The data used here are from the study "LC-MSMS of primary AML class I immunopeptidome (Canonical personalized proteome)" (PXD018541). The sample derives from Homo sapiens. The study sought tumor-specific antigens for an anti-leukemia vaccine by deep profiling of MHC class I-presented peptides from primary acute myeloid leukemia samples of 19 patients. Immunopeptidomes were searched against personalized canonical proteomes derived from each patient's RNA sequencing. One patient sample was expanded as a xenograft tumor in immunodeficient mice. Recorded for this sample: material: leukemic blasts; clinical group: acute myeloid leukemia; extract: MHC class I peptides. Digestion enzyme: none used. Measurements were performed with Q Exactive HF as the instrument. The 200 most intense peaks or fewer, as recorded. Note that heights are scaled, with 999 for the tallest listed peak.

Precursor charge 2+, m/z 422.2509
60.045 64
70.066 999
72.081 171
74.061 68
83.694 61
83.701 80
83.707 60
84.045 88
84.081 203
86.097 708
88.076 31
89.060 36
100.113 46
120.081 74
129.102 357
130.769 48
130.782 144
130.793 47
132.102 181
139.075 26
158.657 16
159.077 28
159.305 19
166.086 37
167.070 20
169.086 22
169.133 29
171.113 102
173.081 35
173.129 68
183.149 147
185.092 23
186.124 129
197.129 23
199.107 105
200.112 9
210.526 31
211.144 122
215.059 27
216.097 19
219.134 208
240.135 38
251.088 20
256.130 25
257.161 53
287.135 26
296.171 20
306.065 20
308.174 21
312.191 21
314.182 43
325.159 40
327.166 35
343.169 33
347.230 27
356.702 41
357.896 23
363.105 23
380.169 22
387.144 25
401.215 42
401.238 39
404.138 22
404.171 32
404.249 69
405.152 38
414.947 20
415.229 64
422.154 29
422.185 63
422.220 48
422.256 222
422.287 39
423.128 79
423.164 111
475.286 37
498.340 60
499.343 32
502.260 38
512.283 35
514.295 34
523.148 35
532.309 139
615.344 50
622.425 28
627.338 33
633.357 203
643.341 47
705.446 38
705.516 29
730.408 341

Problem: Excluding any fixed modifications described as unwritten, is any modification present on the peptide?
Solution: No.

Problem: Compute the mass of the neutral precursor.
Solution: With 1.00728 as the proton mass, (m/z − 1.00728) × 2 = 842.487 Da.

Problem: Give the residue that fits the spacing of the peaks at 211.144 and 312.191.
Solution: Taking the difference yields 101.047, in agreement with threonine (T), residue mass 101.048.

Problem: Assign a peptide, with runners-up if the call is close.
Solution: LPTGAGKSL
ID confidence: near certain, 99%

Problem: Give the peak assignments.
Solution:
| m/z | ion |
|---|---|
| 60.05 | Imm-S |
| 70.07 | Imm-P |
| 74.06 | Imm-T |
| 84.08 | Imm-K-NH3 |
| 86.10 | Imm-L/I |
| 132.10 | y1 |
| 159.08 | internal TG |
| 171.11 | internal PT-CO |
| 183.15 | a2 |
| 186.12 | internal GK |
| 199.11 | internal PT |
| 200.11 | internal PT 13C |
| 211.14 | b2 |
| 219.13 | y2 |
| 256.13 | internal PTG |
| 257.16 | internal AGK |
| 287.14 | internal TGAG |
| 308.17 | y7-H2O++ |
| 312.19 | b3 |
| 314.18 | internal GAGK |
| 327.17 | internal PTGA |
| 347.23 | y3 |
| 356.70 | b8++ |
| 404.25 | y4 |
| 475.29 | y5 |
| 512.28 | internal PTGAGK |
| 514.30 | y6-H2O |
| 532.31 | y6 |
| 615.34 | y7-H2O |
| 633.36 | y7 |
| 730.41 | y8 |

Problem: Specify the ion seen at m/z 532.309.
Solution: The ion y6 accounts for m/z 532.309: the last 6 residues (GAGKSL), charge 1+.

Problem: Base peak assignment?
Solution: The identity of the m/z 70.066 peak is Imm-P: the immonium ion of proline.